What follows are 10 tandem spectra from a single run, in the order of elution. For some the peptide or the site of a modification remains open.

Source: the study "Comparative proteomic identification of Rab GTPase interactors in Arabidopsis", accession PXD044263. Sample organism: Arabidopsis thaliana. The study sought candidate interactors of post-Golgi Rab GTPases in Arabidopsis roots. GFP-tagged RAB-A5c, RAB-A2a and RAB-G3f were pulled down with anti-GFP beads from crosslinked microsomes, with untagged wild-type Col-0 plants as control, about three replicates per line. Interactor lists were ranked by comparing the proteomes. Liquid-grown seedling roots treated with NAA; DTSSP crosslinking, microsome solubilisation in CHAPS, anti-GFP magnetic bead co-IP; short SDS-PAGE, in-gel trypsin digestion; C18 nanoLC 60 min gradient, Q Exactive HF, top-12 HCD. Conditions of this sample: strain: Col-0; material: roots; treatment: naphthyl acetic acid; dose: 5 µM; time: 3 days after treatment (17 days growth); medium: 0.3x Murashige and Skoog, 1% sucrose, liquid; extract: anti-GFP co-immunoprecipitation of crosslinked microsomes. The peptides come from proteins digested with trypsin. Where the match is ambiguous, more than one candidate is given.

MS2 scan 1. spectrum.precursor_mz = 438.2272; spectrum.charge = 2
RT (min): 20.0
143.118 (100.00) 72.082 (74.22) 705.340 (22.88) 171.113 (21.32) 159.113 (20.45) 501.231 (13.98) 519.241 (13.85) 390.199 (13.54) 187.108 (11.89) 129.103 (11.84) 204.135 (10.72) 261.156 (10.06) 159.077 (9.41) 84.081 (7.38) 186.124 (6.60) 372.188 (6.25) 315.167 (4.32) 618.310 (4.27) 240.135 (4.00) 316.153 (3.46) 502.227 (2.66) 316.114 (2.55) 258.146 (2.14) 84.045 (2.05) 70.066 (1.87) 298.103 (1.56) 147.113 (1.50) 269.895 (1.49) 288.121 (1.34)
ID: AVSVEE[Carbamidomethyl]GK
Confidence in the match: uncertain
Runners-up: AVSVEEGK[Carbamidomethyl], outside chance
The peaks do not settle the modification site.
Observed mass: 874.440 Da
Assignments, assuming the first: 72.08: immonium V; 84.05: immonium E-H2O; 84.08: immonium K-NH3; 129.10: y1-H2O; 143.12: a2; 147.11: y1; 171.11: b2; 186.12: y2-H2O; 187.11: y2-NH3; 204.14: y2; 240.14: b3-H2O; 258.15: b3; 288.12: internal EE[Carbamidomethyl]-CO; 298.10: internal EE[Carbamidomethyl]-H2O; 316.11: internal EE[Carbamidomethyl]; 316.15: internal SVE; 372.19: y3-H2O; 390.20: y3; 501.23: y4-H2O; 519.24: y4; 618.31: y5; 705.34: y6

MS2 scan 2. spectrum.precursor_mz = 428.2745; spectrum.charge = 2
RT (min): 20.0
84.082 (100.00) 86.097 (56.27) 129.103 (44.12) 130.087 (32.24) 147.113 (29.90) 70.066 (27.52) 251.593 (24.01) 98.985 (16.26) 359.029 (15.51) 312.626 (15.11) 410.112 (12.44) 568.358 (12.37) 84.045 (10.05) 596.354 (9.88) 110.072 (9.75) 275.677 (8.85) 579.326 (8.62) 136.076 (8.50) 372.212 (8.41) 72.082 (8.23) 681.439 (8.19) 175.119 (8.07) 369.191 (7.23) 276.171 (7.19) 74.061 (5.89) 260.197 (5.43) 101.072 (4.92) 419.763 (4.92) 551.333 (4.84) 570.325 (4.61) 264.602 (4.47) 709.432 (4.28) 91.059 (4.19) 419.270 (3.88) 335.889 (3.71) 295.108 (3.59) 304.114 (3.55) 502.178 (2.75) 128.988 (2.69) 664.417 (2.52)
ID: QTRPILK
Confidence in the match: uncertain
Observed mass: 854.534 Da
Assignments: 70.07: immonium P; 74.06: immonium T; 84.05: immonium Q-NH3; 84.08: immonium K-NH3; 86.10: immonium L/I; 101.07: a1; 129.10: y1-H2O; 130.09: y1-NH3; 147.11: y1; 260.20: y2; 369.19: b3-NH3; 419.27: parent-H2O^2; 419.76: parent-NH3^2; 568.36: a5; 579.33: b5-NH3; 596.35: b5; 681.44: a6; 709.43: b6

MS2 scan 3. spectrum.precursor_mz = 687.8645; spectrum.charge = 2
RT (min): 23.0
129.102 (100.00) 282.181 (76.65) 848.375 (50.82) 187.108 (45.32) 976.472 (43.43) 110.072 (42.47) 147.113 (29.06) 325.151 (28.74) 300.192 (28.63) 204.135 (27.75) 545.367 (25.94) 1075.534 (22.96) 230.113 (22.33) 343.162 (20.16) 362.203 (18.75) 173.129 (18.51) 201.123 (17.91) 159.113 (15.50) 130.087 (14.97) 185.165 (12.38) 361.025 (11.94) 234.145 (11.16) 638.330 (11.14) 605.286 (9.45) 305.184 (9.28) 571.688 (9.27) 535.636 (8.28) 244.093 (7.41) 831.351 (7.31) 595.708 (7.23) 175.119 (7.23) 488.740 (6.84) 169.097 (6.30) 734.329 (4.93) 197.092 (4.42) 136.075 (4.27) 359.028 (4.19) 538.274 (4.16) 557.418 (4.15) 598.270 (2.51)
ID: VSLVKNENE[Carbamidomethyl]GTK
Confidence in the match: uncertain
Runners-up: VSLVKNE[Carbamidomethyl]NEGTK, outside chance
The peaks do not settle the modification site.
Observed mass: 1373.714 Da
Assignments, assuming the first: 129.10: y1-H2O; 130.09: y1-NH3; 147.11: y1; 159.11: a2; 169.10: b2-H2O; 173.13: internal SL-CO; 187.11: b2; 201.12: internal SL; 244.09: internal NE; 282.18: b3-H2O; 300.19: b3; 305.18: y3; 488.74: y8^2; 538.27: y9^2; 605.29: y5; 638.33: y11^2; 734.33: y6; 831.35: y7-NH3; 848.38: y7; 976.47: y8; 1075.53: y9

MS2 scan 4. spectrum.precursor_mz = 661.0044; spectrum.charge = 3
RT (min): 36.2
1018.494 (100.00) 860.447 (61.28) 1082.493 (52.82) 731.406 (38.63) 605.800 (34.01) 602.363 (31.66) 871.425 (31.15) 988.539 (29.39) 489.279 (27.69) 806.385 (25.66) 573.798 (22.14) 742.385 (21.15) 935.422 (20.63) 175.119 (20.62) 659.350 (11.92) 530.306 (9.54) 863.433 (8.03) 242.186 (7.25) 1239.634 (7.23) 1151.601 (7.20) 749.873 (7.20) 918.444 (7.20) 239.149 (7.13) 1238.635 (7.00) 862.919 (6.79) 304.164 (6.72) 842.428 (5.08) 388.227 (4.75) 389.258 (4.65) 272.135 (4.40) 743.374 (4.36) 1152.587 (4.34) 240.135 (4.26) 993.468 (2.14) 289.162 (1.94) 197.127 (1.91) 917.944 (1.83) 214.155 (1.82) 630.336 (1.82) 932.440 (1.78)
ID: KQLNSD[Carbamidomethyl]SYKEELTVNR
Confidence in the match: favoured
Observed mass: 1979.991 Da
Assignments: 175.12: y1; 239.15: b2-H2O; 240.14: b2-NH3; 272.14: y2-NH3; 289.16: y2; 388.23: y3; 489.28: y4; 602.36: y5; 731.41: y6; 743.37: b6; 806.39: y13^2; 842.43: y7-H2O; 860.45: y7; 862.92: y14^2; 917.94: y15-H2O^2; 918.44: y15-NH3^2; 988.54: y8; 993.47: b8; 1151.60: y9; 1238.64: y10; 1239.63: y10 iso1

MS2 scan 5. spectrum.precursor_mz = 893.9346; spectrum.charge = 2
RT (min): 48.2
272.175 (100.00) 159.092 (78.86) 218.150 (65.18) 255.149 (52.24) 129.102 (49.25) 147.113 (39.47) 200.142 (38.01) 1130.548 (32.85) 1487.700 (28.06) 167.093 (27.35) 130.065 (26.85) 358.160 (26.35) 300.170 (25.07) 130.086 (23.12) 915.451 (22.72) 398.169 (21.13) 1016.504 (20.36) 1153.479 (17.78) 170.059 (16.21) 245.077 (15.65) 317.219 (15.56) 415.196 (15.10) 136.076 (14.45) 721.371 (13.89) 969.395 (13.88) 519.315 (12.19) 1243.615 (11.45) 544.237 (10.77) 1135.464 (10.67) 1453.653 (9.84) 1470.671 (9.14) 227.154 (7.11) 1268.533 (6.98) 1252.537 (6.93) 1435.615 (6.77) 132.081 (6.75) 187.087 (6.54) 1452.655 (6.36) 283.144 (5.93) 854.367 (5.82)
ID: WLDELNTH[Carbamidomethyl]SDTTVAK
Confidence in the match: favoured
Observed mass: 1785.855 Da
Assignments: 129.10: y1-H2O; 130.09: y1-NH3; 147.11: y1; 159.09: immonium W; 218.15: y2; 245.08: internal DE; 272.18: a2; 300.17: b2; 317.22: y3; 358.16: internal LDE; 415.20: b3; 519.32: y5; 544.24: b4; 721.37: y7; 915.45: y8; 1016.50: y9; 1130.55: y10; 1243.62: y11; 1268.53: b10; 1452.66: b12-H2O; 1453.65: b12-H2O iso1; 1470.67: b12; 1487.70: y13

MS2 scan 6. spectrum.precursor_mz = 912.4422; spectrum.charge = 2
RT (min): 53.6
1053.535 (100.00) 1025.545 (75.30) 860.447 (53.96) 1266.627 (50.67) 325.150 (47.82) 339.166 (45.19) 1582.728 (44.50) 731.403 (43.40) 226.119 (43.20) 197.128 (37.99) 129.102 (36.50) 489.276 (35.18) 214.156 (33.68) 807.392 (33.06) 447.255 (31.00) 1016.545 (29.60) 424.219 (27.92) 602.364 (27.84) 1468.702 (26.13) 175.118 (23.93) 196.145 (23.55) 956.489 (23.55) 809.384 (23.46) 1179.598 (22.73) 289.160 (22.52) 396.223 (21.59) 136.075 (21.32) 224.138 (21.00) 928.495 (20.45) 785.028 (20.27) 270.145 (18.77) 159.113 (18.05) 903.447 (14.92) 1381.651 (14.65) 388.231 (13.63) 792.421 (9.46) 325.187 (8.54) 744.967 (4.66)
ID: QLNSDSYK[Formyl]EELTVNR
Confidence in the match: probable
Backbone bonds with an ion: 13 of 14
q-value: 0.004
Observed mass: 1822.870 Da
Assignments: 136.08: immonium Y; 175.12: y1; 214.16: a2; 224.14: b2-H2O; 289.16: y2; 339.17: b3-NH3; 388.23: y3; 489.28: y4; 602.36: y5; 731.40: y6; 860.45: y7; 903.45: parent-H2O^2; 1016.55: y8; 1179.60: y9; 1266.63: y10; 1381.65: y11; 1468.70: y12; 1582.73: y13

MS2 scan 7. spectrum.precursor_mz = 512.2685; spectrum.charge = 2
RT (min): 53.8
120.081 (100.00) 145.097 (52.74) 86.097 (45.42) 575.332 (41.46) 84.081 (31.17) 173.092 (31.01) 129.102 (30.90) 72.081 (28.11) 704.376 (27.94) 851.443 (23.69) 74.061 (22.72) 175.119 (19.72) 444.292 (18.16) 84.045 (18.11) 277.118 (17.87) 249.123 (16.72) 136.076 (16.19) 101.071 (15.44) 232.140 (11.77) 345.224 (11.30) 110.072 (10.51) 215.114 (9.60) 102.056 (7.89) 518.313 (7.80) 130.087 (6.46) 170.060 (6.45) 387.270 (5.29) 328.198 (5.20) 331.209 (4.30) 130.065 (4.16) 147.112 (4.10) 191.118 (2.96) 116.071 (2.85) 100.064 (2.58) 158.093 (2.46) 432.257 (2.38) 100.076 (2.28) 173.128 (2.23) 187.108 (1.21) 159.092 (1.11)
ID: none found
Observed mass: 1022.522 Da

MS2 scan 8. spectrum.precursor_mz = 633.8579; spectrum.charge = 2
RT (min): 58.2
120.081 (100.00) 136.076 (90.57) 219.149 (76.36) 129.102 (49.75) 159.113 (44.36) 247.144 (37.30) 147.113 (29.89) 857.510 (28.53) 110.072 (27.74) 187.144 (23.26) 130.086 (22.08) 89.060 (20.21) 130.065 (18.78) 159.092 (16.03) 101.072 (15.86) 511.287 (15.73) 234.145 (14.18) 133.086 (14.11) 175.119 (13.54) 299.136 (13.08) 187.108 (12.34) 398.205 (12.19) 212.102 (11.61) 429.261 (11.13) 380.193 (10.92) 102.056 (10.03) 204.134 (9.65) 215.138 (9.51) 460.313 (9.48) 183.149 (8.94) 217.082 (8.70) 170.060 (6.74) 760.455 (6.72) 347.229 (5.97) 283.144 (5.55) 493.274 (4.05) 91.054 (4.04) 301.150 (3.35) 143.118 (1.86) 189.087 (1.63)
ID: VFYPNSVLISK
Confidence in the match: secure
Backbone bonds with an ion: 7 of 10
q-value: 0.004
Observed mass: 1265.701 Da
Assignments: 120.08: immonium F; 129.10: y1-H2O; 130.09: y1-NH3; 136.08: immonium Y; 147.11: y1; 159.11: internal SV-CO; 187.11: internal SV; 212.10: internal PN; 219.15: a2; 234.15: y2; 247.14: b2; 299.14: internal PNS; 301.15: internal NSV; 347.23: y3; 398.21: internal PNSV; 429.26: y8^2; 460.31: y4; 511.29: internal PNSVL; 760.46: y7; 857.51: y8

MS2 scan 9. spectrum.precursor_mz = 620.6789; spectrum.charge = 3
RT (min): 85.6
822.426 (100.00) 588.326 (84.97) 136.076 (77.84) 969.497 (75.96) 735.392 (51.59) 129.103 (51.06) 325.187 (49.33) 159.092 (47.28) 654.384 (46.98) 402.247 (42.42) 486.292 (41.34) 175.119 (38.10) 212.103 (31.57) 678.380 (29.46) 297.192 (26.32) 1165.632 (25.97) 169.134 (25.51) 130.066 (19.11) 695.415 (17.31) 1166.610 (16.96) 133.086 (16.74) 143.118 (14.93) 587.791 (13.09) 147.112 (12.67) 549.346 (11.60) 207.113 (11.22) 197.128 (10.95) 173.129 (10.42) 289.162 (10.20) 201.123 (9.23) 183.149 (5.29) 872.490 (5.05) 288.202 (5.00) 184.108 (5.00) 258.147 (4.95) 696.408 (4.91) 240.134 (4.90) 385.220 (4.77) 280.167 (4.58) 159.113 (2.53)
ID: [Delta:H(2)C(2)]-QGLIKEPVFSFWLNR
Confidence in the match: probable
Backbone bonds with an ion: 10 of 14
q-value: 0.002
Observed mass: 1859.015 Da
Assignments: 159.09: immonium W; 169.13: internal PV-CO; 175.12: y1; 184.11: a2; 197.13: internal PV; 212.10: b2; 240.13: internal KE-H2O; 258.15: internal KE; 289.16: y2; 297.19: a3; 325.19: b3; 385.22: y3-NH3; 402.25: y3; 549.35: b5-NH3; 588.33: y4; 678.38: b6-NH3; 695.42: b6; 735.39: y5; 822.43: y6; 969.50: y7

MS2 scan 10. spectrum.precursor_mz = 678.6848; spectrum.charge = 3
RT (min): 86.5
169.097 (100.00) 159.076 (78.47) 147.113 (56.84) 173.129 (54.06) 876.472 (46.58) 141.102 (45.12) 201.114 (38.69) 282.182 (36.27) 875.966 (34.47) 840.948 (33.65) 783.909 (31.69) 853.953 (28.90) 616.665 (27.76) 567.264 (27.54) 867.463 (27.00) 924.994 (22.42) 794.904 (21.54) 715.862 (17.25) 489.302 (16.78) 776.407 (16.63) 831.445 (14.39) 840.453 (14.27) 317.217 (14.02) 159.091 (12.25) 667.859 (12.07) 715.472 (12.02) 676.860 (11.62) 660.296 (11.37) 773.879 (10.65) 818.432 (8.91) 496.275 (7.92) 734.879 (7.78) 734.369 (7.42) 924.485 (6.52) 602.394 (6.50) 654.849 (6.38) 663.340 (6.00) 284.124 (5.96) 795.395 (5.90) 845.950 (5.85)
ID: DAPALVDLATGQEILATGIK, carrying a calcium ion in place of two protons (+37.947 Da) at an undetermined site
Confidence in the match: probable
Observed mass: 2033.033 Da
Assignments: 147.11: y1; 159.08: a2; 282.18: internal PAL; 284.12: b3; 317.22: y3; 489.30: y5; 496.28: internal PALVD; 602.39: y6; 616.67: y18^3; 667.86: y13-H2O^2; 676.86: y13^2; 715.47: y7; 734.37: y14^2; 783.91: y15^2; 831.45: y16-H2O^2; 840.45: y16^2; 867.46: y17-NH3^2; 875.97: y17^2; 876.47: y17^2 iso1; 924.49: y18^2